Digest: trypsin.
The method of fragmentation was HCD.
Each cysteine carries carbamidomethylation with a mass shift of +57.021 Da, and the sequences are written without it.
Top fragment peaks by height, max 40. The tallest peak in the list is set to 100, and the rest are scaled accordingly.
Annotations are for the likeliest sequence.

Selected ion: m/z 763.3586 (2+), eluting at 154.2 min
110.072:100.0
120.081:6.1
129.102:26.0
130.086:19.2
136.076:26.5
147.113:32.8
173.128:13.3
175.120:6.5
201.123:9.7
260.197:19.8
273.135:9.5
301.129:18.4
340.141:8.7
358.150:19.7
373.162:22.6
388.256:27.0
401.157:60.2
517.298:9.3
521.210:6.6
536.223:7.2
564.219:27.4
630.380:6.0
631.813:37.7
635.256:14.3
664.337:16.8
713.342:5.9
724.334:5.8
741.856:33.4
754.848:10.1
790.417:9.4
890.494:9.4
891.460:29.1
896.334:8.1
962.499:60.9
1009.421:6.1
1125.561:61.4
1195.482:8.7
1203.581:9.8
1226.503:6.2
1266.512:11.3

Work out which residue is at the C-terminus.
Lysine (K).

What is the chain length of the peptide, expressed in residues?
A total of 13 residues.

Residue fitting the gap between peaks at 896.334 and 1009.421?
Difference 113.087, in line with leucine or isoleucine (L/I) (residue mass 113.084).

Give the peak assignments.
110.072 H immonium, 129.102 y1-H2O, 130.086 y1-NH3, 136.076 Y immonium, 147.113 y1, 260.197 y2, 273.135 internal YH-CO, 301.129 internal YH, 373.162 a3, 388.256 y4, 401.157 b3, 517.298 y5, 536.223 a4, 564.219 b4, 630.380 y6, 631.813 y11^2+, 635.256 b5, 713.342 y12^2+, 754.848 parent-NH3^2+, 790.417 y7, 891.460 y8, 896.334 b7, 962.499 y9, 1009.421 b8, 1125.561 y10, 1195.482 b10, 1266.512 b11

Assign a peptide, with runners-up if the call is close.
[+43.0058]-GYHYATCLEGALK (confident, 99%)